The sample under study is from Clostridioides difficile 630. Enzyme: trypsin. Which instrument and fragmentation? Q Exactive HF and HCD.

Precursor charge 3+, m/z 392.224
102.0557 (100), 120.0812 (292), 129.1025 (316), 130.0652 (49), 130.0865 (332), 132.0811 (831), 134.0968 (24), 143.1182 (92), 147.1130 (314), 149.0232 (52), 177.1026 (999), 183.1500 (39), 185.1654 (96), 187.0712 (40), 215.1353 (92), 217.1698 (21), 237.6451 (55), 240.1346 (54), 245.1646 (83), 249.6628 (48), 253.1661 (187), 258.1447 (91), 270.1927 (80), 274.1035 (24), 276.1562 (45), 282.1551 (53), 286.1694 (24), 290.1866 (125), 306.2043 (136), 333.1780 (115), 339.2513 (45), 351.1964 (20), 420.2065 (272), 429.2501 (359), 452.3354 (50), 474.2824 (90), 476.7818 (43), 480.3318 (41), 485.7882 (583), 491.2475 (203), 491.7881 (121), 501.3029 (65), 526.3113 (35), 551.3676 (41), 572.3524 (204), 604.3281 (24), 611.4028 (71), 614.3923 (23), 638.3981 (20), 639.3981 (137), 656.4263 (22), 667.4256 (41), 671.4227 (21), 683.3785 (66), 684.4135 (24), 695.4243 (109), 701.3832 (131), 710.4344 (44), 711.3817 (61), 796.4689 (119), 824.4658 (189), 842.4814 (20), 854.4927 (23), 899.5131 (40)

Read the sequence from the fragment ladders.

Converting the precursor at m/z 392.224 (3+) to neutral mass gives 1173.650 Da.

From the C-terminus, the y series, with water plus one proton (19.018) as its origin:
y1 147.1130: +128.0952 = K
y2 276.1562: +129.0432 = E
y3 333.1780: +57.0218 = G
y4 420.2065: +87.0285 = S
y5 491.2475: +71.0410 = A
y6 604.3281: +113.0806 = L/I
y7 701.3832: +97.0551 = P
Last y ion to MH+: 473.27 = a gap (residues unknown)

The b ladder begins at 1.007 (a proton) and is read from the N-terminus:
b(n) 474.2824: +473.2751 = a gap (residues unknown)
b(n) 684.4135: +210.1311 = possibly L/I + P (order not shown)
b(n) 842.4814: +158.0679 = possibly A + S, or G + T (order not shown)
b(n) 899.5131: +57.0317 = G
What remains between the final b ion and the whole peptide (MH+, less water)? 257.13 = possibly A + W, or E + K, or R + T (order not shown)

What the steps support is <gap 473.2751>PLASGEK; they leave the rest open. Leu and Ile weigh the same, so both are written L.

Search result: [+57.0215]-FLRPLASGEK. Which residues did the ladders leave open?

473.2751 = [+57.0215]-FLR (calculated 473.275)
Total: 1173.651 Da calculated, 1173.650 Da from the precursor.

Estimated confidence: 0.90
Fragment ions:
102.06,immonium E
120.08,immonium F
129.10,y1-H2O
130.09,y1-NH3
147.11,y1
177.10,a1
187.07,int(GE)
237.65,b3++
258.14,y2-H2O
270.19,int(LR)
274.10,int(SGE)
276.16,y2
286.17,b4++
290.19,a2
333.18,y3
351.20,y7++
420.21,y4
429.25,y8++
474.28,b3
476.78,y9-H2O++
480.33,int(LRPL)
485.79,y9++
491.25,y5
604.33,y6
656.43,a5
683.38,y7-H2O
684.41,b5
701.38,y7
824.47,b7-H2O
842.48,b7
899.51,b8